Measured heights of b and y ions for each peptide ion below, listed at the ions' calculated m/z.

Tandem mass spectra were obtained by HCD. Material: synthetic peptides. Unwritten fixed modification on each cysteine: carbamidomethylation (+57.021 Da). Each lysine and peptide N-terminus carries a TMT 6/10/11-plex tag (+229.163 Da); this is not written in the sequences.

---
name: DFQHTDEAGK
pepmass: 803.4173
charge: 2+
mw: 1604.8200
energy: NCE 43
moz: [345.197,620.324,492.266,433.297,633.377,849.452,973.458,748.404,504.334,376.276,757.383,986.510,1102.500]
int: [10000,7002,4800,3899,3401,3201,3000,2800,2700,2100,2100,1600,800]
annotation: ["b1","b3","b2","y2","y4","y6","b6","y5","y3","y1","b4","y7","b7"]

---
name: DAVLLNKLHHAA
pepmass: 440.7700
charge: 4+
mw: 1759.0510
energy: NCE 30
moz: [515.303,416.234,566.843,510.301,628.387,623.385,298.151,345.197,378.231,415.926,435.210,453.280,548.294,533.996,606.889,663.431,731.961,741.471,161.092,488.310,302.522,340.536]
int: [10000,6499,6401,5698,4700,3000,2700,1100,700,700,700,700,400,300,300,300,300,300,200,200,100,100]
annotation: ["b3","b2","y8 2+","y7 2+","b4","y9 2+","y3","b1","y8 3+","y9 3+","y4","y6 2+","y5","b10 3+","b7 2+","b8 2+","b9 2+","b5","y2","b9 3+","y6 3+","y7 3+"]

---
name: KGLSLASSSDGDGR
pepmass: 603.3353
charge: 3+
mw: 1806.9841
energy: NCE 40
moz: [232.140,404.189,422.786,175.119,479.328,514.847,558.363,379.270,702.909,851.349,322.728,788.933,780.312,601.879,844.566,347.167,693.280,731.419,817.443,1051.465,519.216,1221.571,294.218,606.248,645.395,957.650,964.433,587.428,644.450,757.534,1028.687,1115.719,1164.549]
int: [10000,4500,3999,3799,2300,2300,1801,1400,1400,1000,900,900,800,600,600,500,500,500,500,500,400,400,300,300,300,300,300,200,200,200,200,100,100]
annotation: ["y2","y4","b4 2+","y1","b5 2+","b6 2+","b7 2+","b3 2+","b10 2+","y9","b2 2+","b12 2+","y8","b8 2+","b4","y3","y7","b11 2+","b13 2+","y11","y5","y13","b1 2+","y6","b9 2+","b5","y10","b1","b2","b3","b6","b7","y12"]

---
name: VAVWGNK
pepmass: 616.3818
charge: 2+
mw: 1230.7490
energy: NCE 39
moz: [400.276,499.344,329.239,733.419,547.340,903.525,376.276,832.488,685.423,490.319,742.445,856.488]
int: [10000,8101,7598,7402,7300,5000,4800,2600,2000,1801,1000,700]
annotation: ["b2","b3","b1","y4","y3","y6","y1","y5","b4","y2","b5","b6"]

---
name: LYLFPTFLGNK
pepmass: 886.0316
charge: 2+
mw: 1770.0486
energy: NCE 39
moz: [506.318,343.254,619.402,1005.593,547.340,766.470,376.276,660.424,490.319,1152.661,807.493,908.540,503.300,964.570,1265.745,1111.639,576.834,863.523,1224.723,1428.809]
int: [10000,9502,7300,4299,4099,3301,2600,1600,1400,1100,900,500,300,300,300,200,100,100,100,100]
annotation: ["b2","b1","b3","y7","y3","b4","y1","y4","y2","y8","y5","y6","y7 2+","b6","y9","b7","y8 2+","b5","b8","y10"]

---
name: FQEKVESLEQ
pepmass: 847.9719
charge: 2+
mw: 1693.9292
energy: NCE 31
moz: [774.937,610.358,710.416,653.874,545.837,377.239,634.340,147.076,505.297,276.119,1061.604,991.598,1190.647,1090.666,1219.709,1306.741,1318.705]
int: [10000,5000,4500,4199,1500,1400,1100,800,700,600,600,400,400,300,300,300,300]
annotation: ["b9 2+","b6 2+","b8 2+","b7 2+","b5 2+","b1","b3","y1","b2","y2","y7","b4","y8","b5","b6","b7","y9"]

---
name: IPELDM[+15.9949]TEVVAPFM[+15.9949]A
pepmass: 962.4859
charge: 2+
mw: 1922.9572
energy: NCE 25
moz: [481.212,1443.760,552.249,1372.723,237.090,1273.655,1174.586,384.159,343.254,797.461,651.317,944.496,682.434,750.385,1045.544]
int: [10000,4900,3701,2700,2000,1200,700,600,400,400,300,200,100,100,100]
annotation: ["y4","b11","y5","b10","y2","b9","b8","y3","b1","b5","y6","b6","b4","y7","b7"]